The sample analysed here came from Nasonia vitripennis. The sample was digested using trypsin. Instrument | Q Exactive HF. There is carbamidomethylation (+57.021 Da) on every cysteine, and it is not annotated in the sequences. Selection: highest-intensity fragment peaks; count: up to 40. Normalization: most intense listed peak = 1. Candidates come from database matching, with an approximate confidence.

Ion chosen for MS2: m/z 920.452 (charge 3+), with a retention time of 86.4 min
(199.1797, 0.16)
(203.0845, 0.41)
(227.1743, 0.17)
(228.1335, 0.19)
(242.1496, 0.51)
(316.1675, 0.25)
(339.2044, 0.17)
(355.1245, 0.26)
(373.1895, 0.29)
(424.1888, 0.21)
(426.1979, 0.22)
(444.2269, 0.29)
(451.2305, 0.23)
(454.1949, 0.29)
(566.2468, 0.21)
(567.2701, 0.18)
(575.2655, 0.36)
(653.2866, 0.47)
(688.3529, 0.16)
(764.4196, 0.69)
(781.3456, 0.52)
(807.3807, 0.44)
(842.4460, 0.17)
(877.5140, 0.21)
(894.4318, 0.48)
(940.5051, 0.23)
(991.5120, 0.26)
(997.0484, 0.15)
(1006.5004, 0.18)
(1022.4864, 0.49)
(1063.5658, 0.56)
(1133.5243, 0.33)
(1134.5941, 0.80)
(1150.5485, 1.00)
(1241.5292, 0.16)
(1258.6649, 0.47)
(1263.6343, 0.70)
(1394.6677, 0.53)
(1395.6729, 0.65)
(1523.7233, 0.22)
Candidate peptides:
1) M[+15.9949]LYPGQGNNSYIFPGIALGAICAGMK (prob. 60%)
Precursor neutral mass: 2758.334 Da
What each peak is: y13 (1258.66), y8 (807.38), y10 (991.51), y5 (566.25), b3 (424.19), b11 (1241.53)